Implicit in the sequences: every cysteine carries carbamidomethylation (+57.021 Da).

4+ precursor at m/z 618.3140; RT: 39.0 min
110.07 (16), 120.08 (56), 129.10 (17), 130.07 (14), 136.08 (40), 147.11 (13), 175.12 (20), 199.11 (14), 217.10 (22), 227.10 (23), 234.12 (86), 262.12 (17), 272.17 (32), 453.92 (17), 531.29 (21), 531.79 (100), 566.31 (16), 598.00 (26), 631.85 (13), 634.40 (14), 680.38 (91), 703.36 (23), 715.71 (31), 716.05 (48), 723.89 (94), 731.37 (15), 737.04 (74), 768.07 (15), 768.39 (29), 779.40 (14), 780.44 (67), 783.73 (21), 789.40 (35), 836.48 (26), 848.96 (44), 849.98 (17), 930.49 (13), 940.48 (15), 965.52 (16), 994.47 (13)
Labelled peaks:
y1 +R 175.12
y11^2 631.85
y12^2 +P 680.38
y12^3 453.92
y13^2 +S 723.89
y14^2 +L 780.44
y15^2 +H 848.96
y15^3 566.31
y16^2 +Y 930.49
y18^3 +M(+15.99)T 703.36
y19^3 +T 737.04
b2 +NF 262.12
a2 234.12
immonium H 110.07
immonium F 120.08
immonium Y 136.08
Assignment: NFTM(+15.99)TYHLSPGNYVVVAQTRR (confidence 90%)
Modifications: oxidation on M4
Cleavages seen: 9 of 20
From protein: Calpain-13 (CAPN13, Q6MZZ7)
Order not fixed by the main ion series: N1-F2, M4-T5, G11-R20

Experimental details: Organism: Homo sapiens. Proteolysis: trypsin. Fragmentation technique: HCD.